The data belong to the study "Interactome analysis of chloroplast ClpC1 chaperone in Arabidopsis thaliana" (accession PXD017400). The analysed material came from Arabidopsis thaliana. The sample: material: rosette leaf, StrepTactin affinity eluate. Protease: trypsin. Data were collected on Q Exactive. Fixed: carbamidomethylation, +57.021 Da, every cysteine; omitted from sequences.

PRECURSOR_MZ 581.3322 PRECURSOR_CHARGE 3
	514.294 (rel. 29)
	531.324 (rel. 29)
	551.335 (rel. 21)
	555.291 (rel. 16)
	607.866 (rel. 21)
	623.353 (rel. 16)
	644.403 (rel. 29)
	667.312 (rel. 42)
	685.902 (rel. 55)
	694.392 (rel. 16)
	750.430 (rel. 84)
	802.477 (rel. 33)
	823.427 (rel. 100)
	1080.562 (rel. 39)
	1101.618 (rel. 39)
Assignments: 531.32 is y5; 644.40 is y6; 802.48 is y8; 1101.62 is y11; 685.90 is y13 2+; 750.43 is y14 2+; 514.29 is y5-NH3; 623.35 is b5-H2O; 694.39 is b6-H2O; 823.43 is b7-H2O; 1080.56 is b10-H2O
Best hit: EIELRAEVSAIQAKGK
Reliability: good, 90%
Modified residues: none
Molecular formula: C75H132N22O25
Matched intensity: 82%
From protein: Chaperone protein ClpC1, chloroplastic (CLPC1, Q9FI56)
Protein's organism: Arabidopsis thaliana